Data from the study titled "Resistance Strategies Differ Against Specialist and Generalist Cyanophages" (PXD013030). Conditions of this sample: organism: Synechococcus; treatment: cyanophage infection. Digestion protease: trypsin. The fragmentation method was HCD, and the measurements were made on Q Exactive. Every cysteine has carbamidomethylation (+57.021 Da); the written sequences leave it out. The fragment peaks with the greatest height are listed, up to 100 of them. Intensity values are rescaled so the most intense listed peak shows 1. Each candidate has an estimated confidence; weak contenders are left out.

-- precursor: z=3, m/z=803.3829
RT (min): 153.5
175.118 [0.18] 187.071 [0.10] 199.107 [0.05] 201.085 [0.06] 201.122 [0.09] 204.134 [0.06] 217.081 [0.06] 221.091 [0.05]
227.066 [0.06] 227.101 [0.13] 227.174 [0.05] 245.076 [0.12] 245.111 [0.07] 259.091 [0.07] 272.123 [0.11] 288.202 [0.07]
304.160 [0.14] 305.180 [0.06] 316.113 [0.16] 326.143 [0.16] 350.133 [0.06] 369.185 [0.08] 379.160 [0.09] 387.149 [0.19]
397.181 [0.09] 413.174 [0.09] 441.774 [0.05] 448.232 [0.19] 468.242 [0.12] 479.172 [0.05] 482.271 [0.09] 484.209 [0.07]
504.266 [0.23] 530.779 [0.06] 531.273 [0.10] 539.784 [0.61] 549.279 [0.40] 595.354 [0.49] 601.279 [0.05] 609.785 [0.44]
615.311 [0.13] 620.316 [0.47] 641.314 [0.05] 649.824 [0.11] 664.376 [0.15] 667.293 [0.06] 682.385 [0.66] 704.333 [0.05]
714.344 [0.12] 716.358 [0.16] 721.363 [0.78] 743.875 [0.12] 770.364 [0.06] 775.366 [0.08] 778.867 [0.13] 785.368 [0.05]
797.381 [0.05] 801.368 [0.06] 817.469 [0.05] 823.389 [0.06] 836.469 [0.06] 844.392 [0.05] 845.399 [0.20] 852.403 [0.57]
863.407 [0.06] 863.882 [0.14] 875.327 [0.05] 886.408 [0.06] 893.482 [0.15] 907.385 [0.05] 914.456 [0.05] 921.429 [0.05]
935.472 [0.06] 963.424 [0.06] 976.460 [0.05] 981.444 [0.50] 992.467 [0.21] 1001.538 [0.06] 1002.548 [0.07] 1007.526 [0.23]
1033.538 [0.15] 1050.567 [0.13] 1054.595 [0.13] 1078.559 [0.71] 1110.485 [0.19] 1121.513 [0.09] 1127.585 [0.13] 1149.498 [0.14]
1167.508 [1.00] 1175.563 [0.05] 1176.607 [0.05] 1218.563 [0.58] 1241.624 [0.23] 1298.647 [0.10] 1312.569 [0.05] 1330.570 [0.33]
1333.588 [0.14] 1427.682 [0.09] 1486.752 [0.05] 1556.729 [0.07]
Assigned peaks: no ion series assigned
Candidates: unidentified